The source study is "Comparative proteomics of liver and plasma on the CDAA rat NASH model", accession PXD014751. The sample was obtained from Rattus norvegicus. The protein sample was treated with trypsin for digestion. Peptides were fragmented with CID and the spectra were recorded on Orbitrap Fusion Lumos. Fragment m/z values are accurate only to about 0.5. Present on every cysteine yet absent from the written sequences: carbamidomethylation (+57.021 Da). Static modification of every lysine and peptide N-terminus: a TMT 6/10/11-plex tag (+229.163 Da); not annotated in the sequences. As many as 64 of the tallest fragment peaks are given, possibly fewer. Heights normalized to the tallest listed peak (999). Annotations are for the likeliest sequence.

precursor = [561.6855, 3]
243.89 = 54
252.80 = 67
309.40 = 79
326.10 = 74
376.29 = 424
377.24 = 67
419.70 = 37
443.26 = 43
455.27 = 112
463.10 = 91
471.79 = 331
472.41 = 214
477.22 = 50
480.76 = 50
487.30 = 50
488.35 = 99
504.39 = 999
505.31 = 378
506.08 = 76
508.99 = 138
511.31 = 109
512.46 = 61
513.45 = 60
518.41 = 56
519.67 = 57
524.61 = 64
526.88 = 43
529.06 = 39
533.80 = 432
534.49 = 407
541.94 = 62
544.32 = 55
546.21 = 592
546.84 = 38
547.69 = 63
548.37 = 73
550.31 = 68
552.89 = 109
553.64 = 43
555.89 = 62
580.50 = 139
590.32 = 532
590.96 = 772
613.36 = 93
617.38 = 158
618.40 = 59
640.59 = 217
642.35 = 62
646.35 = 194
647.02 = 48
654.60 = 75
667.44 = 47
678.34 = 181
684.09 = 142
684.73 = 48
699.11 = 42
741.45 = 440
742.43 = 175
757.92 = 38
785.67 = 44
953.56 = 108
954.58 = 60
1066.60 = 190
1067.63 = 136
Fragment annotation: 376.29 y1 +K, 504.39 y2 +Q, 252.80 y2++, 617.38 y3 +I, 471.79 y6++ +PDL, 642.35 b4, 741.45 b5 +V, 953.56 b7 +PD, 1066.60 b8 +L, 533.80 b8++, 590.32 b9++ +I, 487.30 y2-NH3, 377.24 y1 isotope, 505.31 y2 isotope, 618.40 y3 isotope, 742.43 b5 isotope, 954.58 b7 isotope, 1067.63 b8 isotope
Likeliest peptide: LAVEVPDLIQK 0.99
Modified residues: only the fixed ones | Formula: C72[13C]8H137N15[15N]2O21 | Bond coverage: 6 of 10 | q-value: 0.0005 | Cleavage: one end was not made by the enzyme | Order taken from the database: L1-E4, P6-D7